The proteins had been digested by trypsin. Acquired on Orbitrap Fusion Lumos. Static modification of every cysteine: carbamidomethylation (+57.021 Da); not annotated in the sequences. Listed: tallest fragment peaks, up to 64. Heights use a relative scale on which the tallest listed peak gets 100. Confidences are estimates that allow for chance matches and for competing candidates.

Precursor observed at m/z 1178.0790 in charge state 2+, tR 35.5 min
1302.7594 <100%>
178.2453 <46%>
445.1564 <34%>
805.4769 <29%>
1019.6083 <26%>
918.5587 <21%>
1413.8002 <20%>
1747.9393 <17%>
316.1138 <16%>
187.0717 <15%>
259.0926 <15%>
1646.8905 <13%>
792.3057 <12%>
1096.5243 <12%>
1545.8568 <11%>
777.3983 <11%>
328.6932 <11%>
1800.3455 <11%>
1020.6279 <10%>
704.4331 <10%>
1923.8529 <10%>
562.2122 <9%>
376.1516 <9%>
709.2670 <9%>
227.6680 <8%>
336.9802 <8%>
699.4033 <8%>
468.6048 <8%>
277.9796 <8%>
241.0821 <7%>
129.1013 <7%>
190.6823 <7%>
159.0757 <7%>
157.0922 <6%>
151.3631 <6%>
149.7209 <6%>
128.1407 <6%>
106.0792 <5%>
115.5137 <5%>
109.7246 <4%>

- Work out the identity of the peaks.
  - 129.1013: y1-H2O
- 159.0757: a2
- 187.0717: b2
- 241.0821: int. EE-H2O
- 259.0926: int. EE
- 316.1138: b3
- 445.1564: b4
- 704.4331: y6
- 709.2670: b6
- 792.3057: b7-H2O
- 805.4769: y7
- 918.5587: y8
- 1019.6083: y9
- 1096.5243: b20-NH3^2
- 1302.7594: y12
- 1413.8002: y13-NH3
- 1545.8568: y14
- 1646.8905: y15
- 1747.9393: y16

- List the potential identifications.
  DAEEYTTDQPSVTITTTNLKK
Est. probability: 0.99